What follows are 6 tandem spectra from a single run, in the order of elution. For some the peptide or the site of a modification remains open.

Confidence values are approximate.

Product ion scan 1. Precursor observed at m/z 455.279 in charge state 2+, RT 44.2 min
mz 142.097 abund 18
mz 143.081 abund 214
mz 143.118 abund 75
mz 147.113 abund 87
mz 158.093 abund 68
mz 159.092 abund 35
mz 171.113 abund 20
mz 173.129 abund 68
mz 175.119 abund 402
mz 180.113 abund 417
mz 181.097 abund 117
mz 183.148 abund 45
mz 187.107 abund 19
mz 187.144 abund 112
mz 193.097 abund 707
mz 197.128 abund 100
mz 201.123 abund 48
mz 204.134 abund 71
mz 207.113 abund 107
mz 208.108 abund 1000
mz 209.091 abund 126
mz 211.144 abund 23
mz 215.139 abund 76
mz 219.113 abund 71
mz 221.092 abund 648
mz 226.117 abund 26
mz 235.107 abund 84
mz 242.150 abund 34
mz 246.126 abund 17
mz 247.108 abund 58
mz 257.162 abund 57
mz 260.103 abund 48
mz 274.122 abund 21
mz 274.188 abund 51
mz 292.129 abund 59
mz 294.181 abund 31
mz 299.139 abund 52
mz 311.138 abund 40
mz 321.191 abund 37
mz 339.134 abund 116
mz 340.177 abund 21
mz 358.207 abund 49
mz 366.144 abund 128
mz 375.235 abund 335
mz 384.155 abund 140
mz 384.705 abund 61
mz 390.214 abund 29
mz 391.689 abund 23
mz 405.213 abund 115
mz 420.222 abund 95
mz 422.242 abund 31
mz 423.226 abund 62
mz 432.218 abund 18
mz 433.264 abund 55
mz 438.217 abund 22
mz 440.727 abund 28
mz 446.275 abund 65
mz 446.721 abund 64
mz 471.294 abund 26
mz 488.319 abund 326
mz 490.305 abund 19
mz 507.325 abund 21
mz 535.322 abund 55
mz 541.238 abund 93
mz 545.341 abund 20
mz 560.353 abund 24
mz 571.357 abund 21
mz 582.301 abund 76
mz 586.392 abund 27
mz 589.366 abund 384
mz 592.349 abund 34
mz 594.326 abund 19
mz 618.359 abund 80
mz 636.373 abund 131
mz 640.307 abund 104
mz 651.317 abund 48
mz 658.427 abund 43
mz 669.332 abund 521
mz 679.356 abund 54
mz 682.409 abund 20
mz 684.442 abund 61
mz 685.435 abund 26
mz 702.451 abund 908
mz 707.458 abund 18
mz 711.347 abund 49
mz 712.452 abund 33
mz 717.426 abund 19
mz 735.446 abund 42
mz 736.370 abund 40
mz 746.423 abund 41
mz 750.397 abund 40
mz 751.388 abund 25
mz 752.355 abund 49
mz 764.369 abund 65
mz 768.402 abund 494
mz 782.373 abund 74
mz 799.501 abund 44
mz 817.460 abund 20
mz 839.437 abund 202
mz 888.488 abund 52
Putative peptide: unknown
Observed mass: 908.543 Da

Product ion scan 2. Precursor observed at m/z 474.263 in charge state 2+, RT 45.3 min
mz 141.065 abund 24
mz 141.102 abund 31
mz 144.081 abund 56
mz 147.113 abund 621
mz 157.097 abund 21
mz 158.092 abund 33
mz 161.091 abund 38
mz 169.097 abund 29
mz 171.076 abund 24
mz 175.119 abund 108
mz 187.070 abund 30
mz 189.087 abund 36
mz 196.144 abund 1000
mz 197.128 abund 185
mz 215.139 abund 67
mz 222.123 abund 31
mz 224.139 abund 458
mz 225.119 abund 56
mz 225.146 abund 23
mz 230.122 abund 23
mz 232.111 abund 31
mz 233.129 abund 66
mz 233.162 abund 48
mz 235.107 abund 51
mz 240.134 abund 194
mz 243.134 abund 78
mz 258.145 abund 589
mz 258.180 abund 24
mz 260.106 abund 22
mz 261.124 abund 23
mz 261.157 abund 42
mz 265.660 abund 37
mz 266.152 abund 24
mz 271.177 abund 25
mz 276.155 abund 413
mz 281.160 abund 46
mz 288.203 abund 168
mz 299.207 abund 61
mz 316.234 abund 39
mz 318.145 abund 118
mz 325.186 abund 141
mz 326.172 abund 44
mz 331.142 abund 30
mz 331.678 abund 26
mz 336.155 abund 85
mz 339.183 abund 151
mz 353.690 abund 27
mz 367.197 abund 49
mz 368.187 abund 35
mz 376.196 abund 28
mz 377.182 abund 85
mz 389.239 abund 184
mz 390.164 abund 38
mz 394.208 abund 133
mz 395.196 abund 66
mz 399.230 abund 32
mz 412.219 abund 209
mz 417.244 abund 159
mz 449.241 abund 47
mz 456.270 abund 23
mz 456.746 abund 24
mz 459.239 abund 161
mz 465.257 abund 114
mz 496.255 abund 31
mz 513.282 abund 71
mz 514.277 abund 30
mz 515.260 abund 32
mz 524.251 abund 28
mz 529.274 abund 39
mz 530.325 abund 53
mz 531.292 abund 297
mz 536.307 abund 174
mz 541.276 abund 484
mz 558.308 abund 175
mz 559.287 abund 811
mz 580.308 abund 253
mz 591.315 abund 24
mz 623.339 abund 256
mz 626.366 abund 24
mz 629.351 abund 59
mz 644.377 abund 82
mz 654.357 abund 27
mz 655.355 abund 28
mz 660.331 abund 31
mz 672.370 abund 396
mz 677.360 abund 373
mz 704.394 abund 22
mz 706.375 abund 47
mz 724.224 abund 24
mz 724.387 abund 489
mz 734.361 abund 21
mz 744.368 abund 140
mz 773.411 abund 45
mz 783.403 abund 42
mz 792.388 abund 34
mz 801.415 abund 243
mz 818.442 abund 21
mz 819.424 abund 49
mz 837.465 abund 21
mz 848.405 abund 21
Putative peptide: unidentified
Observed mass: 946.511 Da

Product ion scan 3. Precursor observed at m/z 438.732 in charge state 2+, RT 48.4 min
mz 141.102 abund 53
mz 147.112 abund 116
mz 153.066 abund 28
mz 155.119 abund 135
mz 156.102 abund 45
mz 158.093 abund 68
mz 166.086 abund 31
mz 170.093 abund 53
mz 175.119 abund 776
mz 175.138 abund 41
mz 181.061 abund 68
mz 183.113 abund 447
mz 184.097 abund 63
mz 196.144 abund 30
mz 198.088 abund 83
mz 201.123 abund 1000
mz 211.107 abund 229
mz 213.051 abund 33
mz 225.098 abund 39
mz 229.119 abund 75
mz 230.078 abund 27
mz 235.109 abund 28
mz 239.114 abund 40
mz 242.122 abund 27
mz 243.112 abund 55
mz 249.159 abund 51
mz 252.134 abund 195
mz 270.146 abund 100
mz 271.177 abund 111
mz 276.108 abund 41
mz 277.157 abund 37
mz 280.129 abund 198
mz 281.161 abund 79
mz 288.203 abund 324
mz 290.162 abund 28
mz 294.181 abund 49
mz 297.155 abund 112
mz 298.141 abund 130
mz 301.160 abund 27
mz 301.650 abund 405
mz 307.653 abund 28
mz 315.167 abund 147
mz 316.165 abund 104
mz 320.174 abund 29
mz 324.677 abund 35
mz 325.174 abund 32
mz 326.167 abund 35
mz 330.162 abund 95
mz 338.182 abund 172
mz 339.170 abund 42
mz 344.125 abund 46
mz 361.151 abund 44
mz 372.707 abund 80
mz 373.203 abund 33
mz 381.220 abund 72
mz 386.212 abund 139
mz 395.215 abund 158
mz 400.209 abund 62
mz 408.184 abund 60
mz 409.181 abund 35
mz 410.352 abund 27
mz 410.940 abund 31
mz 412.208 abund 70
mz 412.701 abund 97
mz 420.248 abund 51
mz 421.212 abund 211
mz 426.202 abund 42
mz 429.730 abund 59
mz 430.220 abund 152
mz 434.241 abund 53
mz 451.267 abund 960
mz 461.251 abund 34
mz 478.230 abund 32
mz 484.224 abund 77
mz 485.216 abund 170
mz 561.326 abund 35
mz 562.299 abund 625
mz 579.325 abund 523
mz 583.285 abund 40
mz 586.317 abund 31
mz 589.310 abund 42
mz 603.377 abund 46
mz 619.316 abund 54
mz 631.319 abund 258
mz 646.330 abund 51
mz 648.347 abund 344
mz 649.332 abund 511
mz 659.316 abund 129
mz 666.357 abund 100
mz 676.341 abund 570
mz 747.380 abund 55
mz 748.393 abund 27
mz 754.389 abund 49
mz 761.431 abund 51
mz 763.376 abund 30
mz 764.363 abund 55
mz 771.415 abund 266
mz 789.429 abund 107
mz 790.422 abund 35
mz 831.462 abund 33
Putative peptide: DLS(-18.01)QYIR (85%); alternatively D(-18.01)LSQYIR (5%)
Chemical formula: C39H61N11O12
Calculated mass: 875.4501 Da
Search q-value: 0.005
Observed mass: 875.449 Da
Matched peaks, assuming the first: 155.12 is internal LS(-18.01)-CO; 158.09 is y1-NH3; 170.09 is internal S(-18.01)Q-CO; 175.12 is y1; 183.11 is internal LS(-18.01); 198.09 is internal S(-18.01)Q; 201.12 is a2; 211.11 is b2-H2O; 229.12 is b2; 249.16 is internal YI-CO; 270.15 is a3; 271.18 is y2-NH3; 277.16 is internal YI; 280.13 is b3-H2O; 288.20 is y2; 298.14 is b3; 316.17 is y5-NH3 2+; 324.68 is y5 2+; 361.15 is internal S(-18.01)QY; 372.71 is y6-NH3 2+; 381.22 is y6 2+; 408.18 is b4-H2O; 426.20 is b4; 429.73 is precursor-H2O 2+; 430.22 is precursor-NH3 2+; 434.24 is y3-NH3; 451.27 is y3; 562.30 is y4-NH3; 579.33 is y4; 631.32 is y5-NH3; 648.35 is y5; 761.43 is y6

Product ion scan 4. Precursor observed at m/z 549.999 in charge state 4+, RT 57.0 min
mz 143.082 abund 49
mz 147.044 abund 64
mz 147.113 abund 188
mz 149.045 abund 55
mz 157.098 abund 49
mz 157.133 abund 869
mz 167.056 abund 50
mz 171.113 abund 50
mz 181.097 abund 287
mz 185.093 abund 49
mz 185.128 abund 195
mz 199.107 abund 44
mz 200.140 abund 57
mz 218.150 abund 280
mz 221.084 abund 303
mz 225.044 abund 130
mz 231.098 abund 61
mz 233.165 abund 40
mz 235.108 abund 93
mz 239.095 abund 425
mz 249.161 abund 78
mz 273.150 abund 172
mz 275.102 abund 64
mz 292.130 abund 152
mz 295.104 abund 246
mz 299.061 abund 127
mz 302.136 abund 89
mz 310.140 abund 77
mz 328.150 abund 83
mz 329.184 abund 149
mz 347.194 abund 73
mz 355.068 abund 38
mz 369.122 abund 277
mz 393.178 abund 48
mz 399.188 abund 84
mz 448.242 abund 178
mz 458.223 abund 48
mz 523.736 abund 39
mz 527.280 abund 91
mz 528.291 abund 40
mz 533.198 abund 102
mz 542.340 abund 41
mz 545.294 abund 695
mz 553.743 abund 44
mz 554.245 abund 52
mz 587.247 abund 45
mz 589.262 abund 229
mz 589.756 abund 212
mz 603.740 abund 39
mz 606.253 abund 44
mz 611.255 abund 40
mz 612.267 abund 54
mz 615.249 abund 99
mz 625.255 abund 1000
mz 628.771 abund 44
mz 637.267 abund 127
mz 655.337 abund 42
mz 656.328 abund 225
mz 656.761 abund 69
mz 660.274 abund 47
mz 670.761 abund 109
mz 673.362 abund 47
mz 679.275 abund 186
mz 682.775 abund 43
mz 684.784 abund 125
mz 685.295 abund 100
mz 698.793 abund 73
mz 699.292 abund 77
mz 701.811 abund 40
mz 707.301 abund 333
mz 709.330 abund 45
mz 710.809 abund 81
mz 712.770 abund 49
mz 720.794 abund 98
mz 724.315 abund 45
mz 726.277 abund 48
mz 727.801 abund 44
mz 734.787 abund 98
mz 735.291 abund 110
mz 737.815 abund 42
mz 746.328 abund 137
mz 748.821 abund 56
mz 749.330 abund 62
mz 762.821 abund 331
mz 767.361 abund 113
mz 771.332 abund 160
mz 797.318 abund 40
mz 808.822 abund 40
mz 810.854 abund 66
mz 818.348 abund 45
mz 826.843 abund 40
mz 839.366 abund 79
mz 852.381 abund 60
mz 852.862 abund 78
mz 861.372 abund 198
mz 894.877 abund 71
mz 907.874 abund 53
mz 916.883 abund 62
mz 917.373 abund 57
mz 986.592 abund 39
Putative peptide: ALYQTEAFTADFQQPTEAK, carrying a calcium ion in place of two protons (+37.947 Da) at an undetermined site (90%)
Protein: Serine protease inhibitor A3K (Serpina3k, P07759)
Protein's organism: Mus musculus
Observed mass: 2195.967 Da
Matched peaks: 147.11 is y1; 157.13 is a2; 185.13 is b2; 200.14 is y2-H2O; 218.15 is y2; 273.15 is y5 2+; 302.14 is internal TEA; 310.14 is internal PTE-H2O; 328.15 is internal PTE; 329.18 is y3-H2O; 347.19 is y3; 393.18 is internal YQT; 399.19 is internal PTEA; 448.24 is y4; 527.28 is y5-H2O; 545.29 is y5; 628.77 is y11-NH3 2+; 637.27 is y11 2+; 655.34 is y6-H2O; 656.33 is y6-NH3; 673.36 is y6; 701.81 is y12-H2O 2+; 710.81 is y12 2+; 737.82 is y13-NH3 2+; 746.33 is y13 2+; 810.85 is y14 2+; 852.38 is y15-H2O 2+; 852.86 is y15-NH3 2+; 861.37 is y15 2+; 916.88 is y16-NH3 2+

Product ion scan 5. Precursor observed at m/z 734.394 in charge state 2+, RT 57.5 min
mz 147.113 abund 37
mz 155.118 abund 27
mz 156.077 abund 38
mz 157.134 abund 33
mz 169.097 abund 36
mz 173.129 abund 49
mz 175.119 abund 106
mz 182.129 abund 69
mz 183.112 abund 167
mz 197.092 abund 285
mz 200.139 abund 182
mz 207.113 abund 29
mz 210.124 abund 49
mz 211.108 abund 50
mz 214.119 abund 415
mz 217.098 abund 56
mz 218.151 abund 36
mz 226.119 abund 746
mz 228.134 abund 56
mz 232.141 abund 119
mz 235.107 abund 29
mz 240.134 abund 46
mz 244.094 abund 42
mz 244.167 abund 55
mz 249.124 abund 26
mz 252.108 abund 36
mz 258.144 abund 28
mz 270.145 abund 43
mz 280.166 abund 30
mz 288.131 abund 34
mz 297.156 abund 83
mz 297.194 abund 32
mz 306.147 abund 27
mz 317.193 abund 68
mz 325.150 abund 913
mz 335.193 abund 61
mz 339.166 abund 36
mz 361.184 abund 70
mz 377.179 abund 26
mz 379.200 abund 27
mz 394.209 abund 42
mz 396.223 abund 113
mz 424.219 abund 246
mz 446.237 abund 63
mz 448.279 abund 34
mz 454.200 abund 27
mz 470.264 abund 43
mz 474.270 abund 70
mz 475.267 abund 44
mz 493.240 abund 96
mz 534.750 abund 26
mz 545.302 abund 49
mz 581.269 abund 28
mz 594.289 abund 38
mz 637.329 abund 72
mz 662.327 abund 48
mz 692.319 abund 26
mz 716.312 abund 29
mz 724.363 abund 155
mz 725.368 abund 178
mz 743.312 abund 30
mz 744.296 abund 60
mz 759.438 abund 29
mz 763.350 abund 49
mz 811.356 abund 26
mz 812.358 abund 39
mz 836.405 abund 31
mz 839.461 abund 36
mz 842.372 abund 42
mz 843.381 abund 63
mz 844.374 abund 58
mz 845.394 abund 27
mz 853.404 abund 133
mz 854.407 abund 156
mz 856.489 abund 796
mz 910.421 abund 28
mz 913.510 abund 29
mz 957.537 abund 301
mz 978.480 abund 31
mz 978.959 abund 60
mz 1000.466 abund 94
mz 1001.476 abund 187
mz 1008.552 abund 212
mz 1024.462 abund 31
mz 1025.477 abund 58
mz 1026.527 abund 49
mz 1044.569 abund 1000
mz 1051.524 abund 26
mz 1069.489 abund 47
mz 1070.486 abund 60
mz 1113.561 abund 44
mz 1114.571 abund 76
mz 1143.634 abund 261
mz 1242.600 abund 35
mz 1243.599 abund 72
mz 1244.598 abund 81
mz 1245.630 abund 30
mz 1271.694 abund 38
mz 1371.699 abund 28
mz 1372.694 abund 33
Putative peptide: (+27.99)-APQVSTPTLVEAAR (85%)
Chemical formula: C63H106N18O22
Calculated mass: 1466.7729 Da
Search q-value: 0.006
Protein: Albumin (Alb, P07724)
Protein's organism: Mus musculus
Observed mass: 1466.773 Da
Matched peaks: 169.10 is a2; 175.12 is y1; 197.09 is b2; 200.14 is internal QV-CO; 226.12 is internal PQ; 228.13 is internal QV; 297.16 is a3; 317.19 is y3; 325.15 is b3; 396.22 is a4; 424.22 is b4; 446.24 is y4; 470.26 is y9-H2O 2+; 493.24 is b5-H2O; 545.30 is y5; 594.29 is b6-H2O; 692.32 is b7-NH3; 759.44 is y7; 839.46 is y8-NH3; 856.49 is y8; 957.54 is y9; 1044.57 is y10; 1143.63 is y11; 1271.69 is y12

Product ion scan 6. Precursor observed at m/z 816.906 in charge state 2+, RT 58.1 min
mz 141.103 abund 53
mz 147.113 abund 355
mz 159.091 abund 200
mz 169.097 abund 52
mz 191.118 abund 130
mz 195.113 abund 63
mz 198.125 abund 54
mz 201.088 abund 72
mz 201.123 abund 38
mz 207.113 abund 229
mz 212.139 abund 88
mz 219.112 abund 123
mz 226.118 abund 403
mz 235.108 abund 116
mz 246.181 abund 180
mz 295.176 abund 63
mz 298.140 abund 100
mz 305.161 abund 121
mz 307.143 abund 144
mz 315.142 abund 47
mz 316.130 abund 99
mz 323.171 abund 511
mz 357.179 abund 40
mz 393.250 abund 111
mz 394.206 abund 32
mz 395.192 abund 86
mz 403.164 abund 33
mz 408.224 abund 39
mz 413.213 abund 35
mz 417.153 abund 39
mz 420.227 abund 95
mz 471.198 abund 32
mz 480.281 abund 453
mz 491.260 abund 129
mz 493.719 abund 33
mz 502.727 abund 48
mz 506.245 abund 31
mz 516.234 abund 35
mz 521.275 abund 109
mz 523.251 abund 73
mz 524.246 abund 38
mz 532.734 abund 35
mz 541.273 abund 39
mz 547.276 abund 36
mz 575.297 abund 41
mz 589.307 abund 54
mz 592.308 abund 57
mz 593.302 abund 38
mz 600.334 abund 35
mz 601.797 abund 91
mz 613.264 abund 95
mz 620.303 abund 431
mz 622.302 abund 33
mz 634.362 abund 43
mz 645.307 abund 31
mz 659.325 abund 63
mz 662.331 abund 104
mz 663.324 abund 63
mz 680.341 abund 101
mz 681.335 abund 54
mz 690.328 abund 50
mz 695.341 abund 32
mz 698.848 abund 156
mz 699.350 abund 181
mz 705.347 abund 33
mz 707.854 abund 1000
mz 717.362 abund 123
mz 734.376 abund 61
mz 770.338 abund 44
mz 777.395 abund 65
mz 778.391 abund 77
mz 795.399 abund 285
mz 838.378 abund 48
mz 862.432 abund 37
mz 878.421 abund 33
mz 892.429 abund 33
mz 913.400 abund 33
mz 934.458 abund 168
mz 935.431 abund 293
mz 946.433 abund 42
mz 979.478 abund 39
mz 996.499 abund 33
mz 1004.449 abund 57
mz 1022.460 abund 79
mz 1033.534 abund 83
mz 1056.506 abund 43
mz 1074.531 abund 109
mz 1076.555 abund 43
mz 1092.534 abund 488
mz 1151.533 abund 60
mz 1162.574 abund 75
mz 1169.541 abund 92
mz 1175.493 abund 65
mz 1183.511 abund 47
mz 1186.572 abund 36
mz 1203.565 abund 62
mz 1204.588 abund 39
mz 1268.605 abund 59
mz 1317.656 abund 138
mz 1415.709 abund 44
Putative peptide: FAPPQPAEPW(+31.99)SFVK (90%)
Chemical formula: C79H109N17O21
Calculated mass: 1631.7984 Da
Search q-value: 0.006
Observed mass: 1631.797 Da
Matched peaks: 141.10 is internal AP-CO; 147.11 is y1; 159.09 is imm(W); 169.10 is internal AP; 191.12 is a2; 195.11 is internal PP; 198.13 is internal PQ-CO; 201.09 is internal AE; 207.11 is internal SF-CO; 219.11 is b2; 226.12 is internal PQ; 235.11 is internal SF; 246.18 is y2; 298.14 is internal PAE; 316.13 is internal PW(+31.99); 323.17 is internal PPQ; 393.25 is y3; 394.21 is internal APPQ; 395.19 is internal PAEP; 413.21 is b4; 420.23 is internal PPQP; 480.28 is y4; 491.26 is internal PPQPA; 523.25 is internal PQPAE; 524.25 is b5-NH3; 541.27 is b5; 601.80 is y10-H2O 2+; 613.26 is internal PAEPW(+31.99); 620.30 is internal PPQPAE; 659.33 is y11 2+; 680.34 is y5-H2O; 698.85 is y12-H2O 2+; 699.35 is y12-H2O 2+ isotope; 707.85 is y12 2+; 777.40 is y6-H2O; 795.40 is y6; 1074.53 is y9-H2O; 1092.53 is y9; 1203.57 is y10-NH3; 1317.66 is y11

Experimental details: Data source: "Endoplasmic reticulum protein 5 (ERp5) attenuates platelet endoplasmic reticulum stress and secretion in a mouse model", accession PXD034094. The origin of the sample is Mus musculus. Sample details: genotype: wild type; material: platelet releasate; treatment: thrombin 0.5 U/ml; time: 5 min; sex: male. The digest was prepared with trypsin. Run on Q Exactive HF, fragmented with HCD.